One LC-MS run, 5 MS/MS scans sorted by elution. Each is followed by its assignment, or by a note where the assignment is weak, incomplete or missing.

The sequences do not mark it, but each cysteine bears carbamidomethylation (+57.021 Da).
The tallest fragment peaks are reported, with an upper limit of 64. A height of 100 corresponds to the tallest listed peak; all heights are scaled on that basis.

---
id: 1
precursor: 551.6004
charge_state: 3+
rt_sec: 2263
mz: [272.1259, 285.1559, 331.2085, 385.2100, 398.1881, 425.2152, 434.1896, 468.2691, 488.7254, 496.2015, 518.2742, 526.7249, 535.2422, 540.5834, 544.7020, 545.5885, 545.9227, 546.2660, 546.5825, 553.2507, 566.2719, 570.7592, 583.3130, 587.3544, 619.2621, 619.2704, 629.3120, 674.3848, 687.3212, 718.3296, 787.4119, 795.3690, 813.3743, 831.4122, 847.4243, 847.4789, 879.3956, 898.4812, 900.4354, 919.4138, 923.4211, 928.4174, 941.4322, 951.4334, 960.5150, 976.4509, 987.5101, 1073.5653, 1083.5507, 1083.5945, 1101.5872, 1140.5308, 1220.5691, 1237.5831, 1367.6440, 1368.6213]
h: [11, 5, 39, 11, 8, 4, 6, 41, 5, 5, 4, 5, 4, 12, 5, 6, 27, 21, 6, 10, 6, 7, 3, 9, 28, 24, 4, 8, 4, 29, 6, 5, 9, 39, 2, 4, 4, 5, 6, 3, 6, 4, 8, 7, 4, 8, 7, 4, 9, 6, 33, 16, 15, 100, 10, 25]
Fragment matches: 434.1896 -> y(4)+, 813.3743 -> y(7)+ +EHL, 941.4322 -> y(8)+ +Q, 1140.5308 -> y(10)+ +AQ, 1237.5831 -> y(11)+ +P, 1368.6213 -> y(12)+ +M, 285.1559 -> b(3)+ +QGV, 795.3690 -> y(7)-H2O+, 923.4211 -> y(8)-H2O+, 398.1881 -> b(4)-H2O+, 566.2719 -> b(6)-H2O+, 951.4334 -> b(9)-H2O+, 687.3212 -> b(13)-H2O++, 545.5885 -> precursor-H2O+++, 545.9227 -> precursor-NH3+++, 425.2152 -> int. PAQQ
Candidate: QGVMPAQQEHLGN(+0.98)DK, probability 90%
Chemical formula: C68H109N21O25S | Share of listed intensity explained: 35% | Observed mass: 1651.779 Da | Order taken from the database: Q1-V3, A6-Q7, E9-L11, G12-K15

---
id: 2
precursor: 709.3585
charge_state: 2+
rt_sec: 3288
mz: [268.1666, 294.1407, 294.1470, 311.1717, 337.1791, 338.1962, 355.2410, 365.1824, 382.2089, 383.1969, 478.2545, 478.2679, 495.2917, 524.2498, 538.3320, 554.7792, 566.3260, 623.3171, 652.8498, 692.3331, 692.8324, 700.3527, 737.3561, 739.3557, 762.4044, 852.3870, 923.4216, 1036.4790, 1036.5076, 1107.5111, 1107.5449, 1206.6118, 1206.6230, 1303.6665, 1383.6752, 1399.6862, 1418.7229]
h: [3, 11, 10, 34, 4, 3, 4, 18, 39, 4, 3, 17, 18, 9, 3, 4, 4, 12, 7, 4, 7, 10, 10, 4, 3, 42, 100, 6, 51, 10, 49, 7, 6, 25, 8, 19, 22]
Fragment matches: 524.2498 -> y(4)+, 623.3171 -> y(5)+ +V, 737.3561 -> y(6)+ +N, 852.3870 -> y(7)+ +N(+0.98), 923.4216 -> y(8)+ +A, 1036.5076 -> y(9)+ +I, 1107.5449 -> y(10)+ +A, 1206.6118 -> y(11)+ +V, 1303.6665 -> y(12)+ +P, 311.1717 -> b(3)+ +NPV, 382.2089 -> b(4)+ +A, 495.2917 -> b(5)+ +I, 566.3260 -> b(6)+ +A, 294.1470 -> b(3)-NH3+, 365.1824 -> b(4)-NH3+, 478.2679 -> b(5)-NH3+, 538.3320 -> a(6)+, 700.3527 -> precursor-H2O++, 268.1666 -> int. PVA
Candidate: NPVAIAN(+0.98)NVYADR, probability 90%; alternatively NPVAIANN(+0.98)VYADR, probability 5%
The fragments leave the site open.
Chemical formula: C61H96N18O21 | Share of listed intensity explained: 78% | Observed mass: 1416.702 Da | Order taken from the database: Y10-R13

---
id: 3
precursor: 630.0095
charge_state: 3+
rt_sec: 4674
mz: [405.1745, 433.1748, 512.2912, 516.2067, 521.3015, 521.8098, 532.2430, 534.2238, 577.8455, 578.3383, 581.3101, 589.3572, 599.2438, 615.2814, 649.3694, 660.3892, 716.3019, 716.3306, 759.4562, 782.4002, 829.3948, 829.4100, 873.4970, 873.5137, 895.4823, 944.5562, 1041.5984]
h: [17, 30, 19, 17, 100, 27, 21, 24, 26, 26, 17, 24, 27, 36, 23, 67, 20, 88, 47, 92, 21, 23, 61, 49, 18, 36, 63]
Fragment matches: 589.3572 -> y(5)+, 660.3892 -> y(6)+ +A, 759.4562 -> y(7)+ +V, 873.4970 -> y(9)+ +GG, 944.5562 -> y(10)+ +A, 1041.5984 -> y(11)+ +P, 521.3015 -> y(11)++, 577.8455 -> y(12)++ +I, 534.2238 -> b(5)+, 512.2912 -> y(11)-H2O++, 516.2067 -> b(5)-H2O+, 615.2814 -> b(6)-H2O+, 716.3306 -> b(7)-H2O+, 829.4100 -> b(8)-H2O+, 433.1748 -> int. VMSD
Candidate: TVMSDVTIPAGGVATIDIK, probability 90%
Chemical formula: C82H142N20O28S | Share of listed intensity explained: 65% | Observed mass: 1887.007 Da | Order taken from the database: T1-D5, V6-T7, T15-K19

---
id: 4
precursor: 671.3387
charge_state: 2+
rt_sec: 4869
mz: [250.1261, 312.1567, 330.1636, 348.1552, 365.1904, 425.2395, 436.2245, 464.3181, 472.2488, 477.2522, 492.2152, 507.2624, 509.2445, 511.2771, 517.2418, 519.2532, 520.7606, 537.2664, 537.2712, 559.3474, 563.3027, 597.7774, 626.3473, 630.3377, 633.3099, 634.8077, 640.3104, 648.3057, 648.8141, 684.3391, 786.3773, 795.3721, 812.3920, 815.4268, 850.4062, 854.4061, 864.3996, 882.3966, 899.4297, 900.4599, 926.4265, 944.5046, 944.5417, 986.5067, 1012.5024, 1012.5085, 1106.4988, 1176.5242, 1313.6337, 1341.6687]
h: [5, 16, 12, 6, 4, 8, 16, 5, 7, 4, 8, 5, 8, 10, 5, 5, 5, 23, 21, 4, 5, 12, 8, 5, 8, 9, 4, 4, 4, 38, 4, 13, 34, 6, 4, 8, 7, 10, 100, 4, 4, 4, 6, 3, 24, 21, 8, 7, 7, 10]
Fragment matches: 436.2245 -> y(3)+ +AW(+31.99)K, 537.2664 -> y(4)+ +T, 684.3391 -> y(5)+ +F, 812.3920 -> y(6)+ +Q, 899.4297 -> y(7)+ +S, 1012.5085 -> y(8)+ +L, 563.3027 -> y(9)++ +L, 330.1636 -> b(3)+ +ESL, 348.1552 -> y(2)-NH3+, 519.2532 -> y(4)-H2O+, 795.3721 -> y(6)-NH3+, 882.3966 -> y(7)-NH3+, 312.1567 -> b(3)-H2O+, 425.2395 -> b(4)-H2O+, 1341.6687 -> precursor+
Candidate: ESLLSQFTAW(+31.99)K, probability 90%
Chemical formula: C61H92N14O20 | Share of listed intensity explained: 57% | Observed mass: 1340.663 Da | Order taken from the database: E1-S2, A9-K11

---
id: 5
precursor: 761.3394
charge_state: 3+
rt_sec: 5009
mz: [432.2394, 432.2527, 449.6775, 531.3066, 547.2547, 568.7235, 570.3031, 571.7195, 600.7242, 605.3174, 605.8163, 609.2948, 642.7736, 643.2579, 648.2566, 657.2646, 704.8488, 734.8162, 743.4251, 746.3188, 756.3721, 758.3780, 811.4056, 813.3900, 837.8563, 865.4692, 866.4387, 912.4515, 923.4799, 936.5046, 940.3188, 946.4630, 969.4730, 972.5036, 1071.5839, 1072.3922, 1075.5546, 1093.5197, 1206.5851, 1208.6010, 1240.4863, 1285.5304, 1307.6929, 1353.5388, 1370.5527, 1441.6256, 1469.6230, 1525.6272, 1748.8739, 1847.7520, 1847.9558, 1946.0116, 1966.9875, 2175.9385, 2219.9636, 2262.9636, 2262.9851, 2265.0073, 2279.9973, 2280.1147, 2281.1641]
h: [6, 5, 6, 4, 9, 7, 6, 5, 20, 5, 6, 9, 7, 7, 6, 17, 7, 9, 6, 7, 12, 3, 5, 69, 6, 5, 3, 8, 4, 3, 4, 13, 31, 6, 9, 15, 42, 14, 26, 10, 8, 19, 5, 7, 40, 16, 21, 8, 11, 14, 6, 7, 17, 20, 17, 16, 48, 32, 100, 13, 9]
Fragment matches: 609.2948 -> y(6)+, 756.3721 -> y(7)+ +F, 813.3900 -> y(8)+ +G, 912.4515 -> y(9)+ +V, 969.4730 -> y(10)+ +G, 570.3031 -> y(12)++ +GL, 605.8163 -> y(13)++ +A, 1072.3922 -> b(9)+, 600.7242 -> b(11)++ +AG, 657.2646 -> b(12)++ +L, 1370.5527 -> b(13)+ +G, 1469.6230 -> b(14)+ +V, 648.2566 -> b(12)-H2O++, 1353.5388 -> b(13)-NH3+, 1441.6256 -> a(14)+
Candidate: DN(+0.98)GHQGEWM(+15.99)AGLGVGFNFGGSK, probability 65%; alternatively DN(+0.98)GHQGEW(+15.99)MAGLGVGFNFGGSK, probability 10%; alternatively DN(+0.98)GH(+15.99)QGEWMAGLGVGFNFGGSK, probability 5%
The fragments leave the site open.
Observed mass: 2280.996 Da

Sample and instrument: Proteolysis: trypsin. Measurements were performed with timsTOF HT as the instrument.